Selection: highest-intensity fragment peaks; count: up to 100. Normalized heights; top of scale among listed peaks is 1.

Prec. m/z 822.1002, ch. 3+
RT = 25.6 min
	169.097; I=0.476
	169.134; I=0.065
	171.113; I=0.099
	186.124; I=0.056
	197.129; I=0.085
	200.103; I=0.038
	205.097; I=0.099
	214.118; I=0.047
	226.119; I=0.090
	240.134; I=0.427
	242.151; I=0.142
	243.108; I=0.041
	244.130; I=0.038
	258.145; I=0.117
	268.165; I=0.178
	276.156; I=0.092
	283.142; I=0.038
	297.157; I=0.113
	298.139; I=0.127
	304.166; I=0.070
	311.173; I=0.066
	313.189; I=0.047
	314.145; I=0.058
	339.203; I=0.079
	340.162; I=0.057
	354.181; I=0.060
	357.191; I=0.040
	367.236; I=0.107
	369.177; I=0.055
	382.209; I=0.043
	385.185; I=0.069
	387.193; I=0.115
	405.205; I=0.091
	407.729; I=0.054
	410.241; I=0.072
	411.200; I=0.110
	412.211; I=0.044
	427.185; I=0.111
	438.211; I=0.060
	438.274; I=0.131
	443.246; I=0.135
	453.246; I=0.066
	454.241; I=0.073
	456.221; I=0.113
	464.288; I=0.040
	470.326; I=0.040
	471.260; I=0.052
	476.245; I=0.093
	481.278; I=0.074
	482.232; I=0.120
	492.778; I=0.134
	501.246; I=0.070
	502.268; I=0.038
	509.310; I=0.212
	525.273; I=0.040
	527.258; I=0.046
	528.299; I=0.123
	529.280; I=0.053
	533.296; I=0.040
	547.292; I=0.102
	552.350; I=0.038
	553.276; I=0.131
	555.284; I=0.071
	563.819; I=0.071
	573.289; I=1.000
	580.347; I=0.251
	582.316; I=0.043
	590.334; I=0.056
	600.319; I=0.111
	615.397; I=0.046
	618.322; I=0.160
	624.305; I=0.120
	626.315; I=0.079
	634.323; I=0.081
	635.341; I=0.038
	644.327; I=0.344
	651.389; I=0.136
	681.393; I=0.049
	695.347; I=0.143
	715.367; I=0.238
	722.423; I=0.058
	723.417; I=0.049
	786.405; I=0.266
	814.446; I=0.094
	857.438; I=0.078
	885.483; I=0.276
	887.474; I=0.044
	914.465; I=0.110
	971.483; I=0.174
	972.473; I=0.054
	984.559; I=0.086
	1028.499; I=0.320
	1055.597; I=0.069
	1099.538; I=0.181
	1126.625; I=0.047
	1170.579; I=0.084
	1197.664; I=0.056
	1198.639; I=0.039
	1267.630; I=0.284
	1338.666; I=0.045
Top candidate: FGVTAAAPVAVAAAPAAGGGAAAAPAEEK
Confidence in the match: firm
Modifications: none
Chemical formula: C109H174N30O35
Precursor mass error: +1.2 ppm
Intensity explained: 71%
Bond coverage: 22 of 28
Protein match: Multifunctional fusion protein (rplJL, A0A0K2G9H7)
Organism: Nitrospira moscoviensis
Neutral mass: 2463.279 Da
Residues whose order the peaks leave open: F1-G2, T4-A5, P8-V9, P25-A26, E28-K29
Interpreted peaks:
- 276.156: y2
- 405.205: y3
- 573.289: y5
- 644.327: y6
- 786.405: y8
- 857.438: y9
- 914.465: y10
- 971.483: y11
- 1028.499: y12
- 1099.538: y13
- 1170.579: y14
- 1267.630: y15
- 634.323: y15(2+)
- 1338.666: y16
- 205.097: b2
- 304.166: b3
- 476.245: b5
- 547.292: b6
- 618.322: b7
- 814.446: b9
- 885.483: b10
- 984.559: b11
- 1055.597: b12
- 1126.625: b13
- 1197.664: b14
- 258.145: y2-H2O
- 387.193: y3-H2O
- 555.284: y5-H2O
- 626.315: y6-H2O
- 385.185: y8-NH3(2+)
- 529.280: b6-H2O
- 600.319: b7-H2O
- 590.334: a7
- 169.097: internal AP
- 169.134: internal PV-CO
- 171.113: internal VA
- 197.129: internal PV
- 200.103: internal AAG
- 214.118: internal AAA
- 226.119: internal TAA-H2O
- 240.134: internal AAP
- 242.151: internal AVA
- 243.108: internal AGGG
- 244.130: internal TAA
- 268.165: internal APV
- 297.157: internal PAAG
- 298.139: internal PAE
- 311.173: internal AAAP
- 313.189: internal AVAA
- 339.203: internal AAPV
- 354.181: internal PAAGG
- 367.236: internal PVAV
- 369.177: internal APAE
- 411.200: internal PAAGGG
- 427.185: internal PAEE
- 438.274: internal PVAVA
- 509.310: internal PVAVAA

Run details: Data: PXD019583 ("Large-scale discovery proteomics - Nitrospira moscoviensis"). Sample organism: Nitrospira moscoviensis. Sample conditions: strain: M-1; genome: NZ_CP011801.1; material: cells; medium: NOB mineral salts medium with nitrite; setting: membrane bioreactor, steady state; extract: membrane protein fraction (DDM solubilised). The peptides come from proteins digested with trypsin. The measurements were made on Q Exactive.